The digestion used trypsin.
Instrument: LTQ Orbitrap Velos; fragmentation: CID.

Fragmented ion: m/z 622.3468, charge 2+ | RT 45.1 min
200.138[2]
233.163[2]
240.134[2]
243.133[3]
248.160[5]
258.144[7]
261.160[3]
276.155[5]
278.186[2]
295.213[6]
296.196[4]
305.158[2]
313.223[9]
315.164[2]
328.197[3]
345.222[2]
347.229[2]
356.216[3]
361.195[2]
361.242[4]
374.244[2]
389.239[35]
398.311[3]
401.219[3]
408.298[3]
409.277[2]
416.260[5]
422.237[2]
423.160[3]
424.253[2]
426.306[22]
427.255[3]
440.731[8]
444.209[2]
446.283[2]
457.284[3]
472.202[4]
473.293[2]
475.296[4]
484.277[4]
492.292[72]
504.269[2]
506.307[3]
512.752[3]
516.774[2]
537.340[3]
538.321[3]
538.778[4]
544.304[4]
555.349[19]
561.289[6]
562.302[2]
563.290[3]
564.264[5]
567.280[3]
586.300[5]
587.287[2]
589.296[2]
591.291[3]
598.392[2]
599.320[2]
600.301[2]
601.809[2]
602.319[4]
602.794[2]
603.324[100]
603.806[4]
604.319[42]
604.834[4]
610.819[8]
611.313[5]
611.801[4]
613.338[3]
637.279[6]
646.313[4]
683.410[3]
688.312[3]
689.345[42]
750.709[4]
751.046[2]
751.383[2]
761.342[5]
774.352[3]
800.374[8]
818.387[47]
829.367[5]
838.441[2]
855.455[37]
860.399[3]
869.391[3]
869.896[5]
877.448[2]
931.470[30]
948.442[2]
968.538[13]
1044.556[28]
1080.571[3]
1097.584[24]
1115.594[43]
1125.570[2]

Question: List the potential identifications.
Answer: {"KALLEAGGDIEK": 0.99}

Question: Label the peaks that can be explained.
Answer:
- 276.155: y2 +EK
- 389.239: y3 +I
- 504.269: y4 +D
- 561.289: y5 +G
- 689.345: y7 +AG
- 818.387: y8 +E
- 931.470: y9 +L
- 1044.556: y10 +L
- 1115.594: y11 +A
- 200.138: b2 +KA
- 313.223: b3 +L
- 426.306: b4 +L
- 555.349: b5 +E
- 683.410: b7 +AG
- 855.455: b9 +GD
- 968.538: b10 +I
- 1097.584: b11 +E
- 258.144: y2-18
- 600.301: y6-18
- 800.374: y8-18
- 295.213: b3-18
- 296.196: b3-17
- 408.298: b4-18
- 409.277: b4-17
- 537.340: b5-18
- 538.321: b5-17
- 398.311: a4
- 613.338: p-18^2+
- 243.133: internal-LE
- 356.216: internal-LLE
- 427.255: internal-ALLE

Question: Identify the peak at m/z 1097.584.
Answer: Peak m/z 1097.584 -> b11: the first 11 residues (KALLEAGGDIE), charge 1+.

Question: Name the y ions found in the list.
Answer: y2, y3, y4, y5, y7, y8, y9, y10 and y11.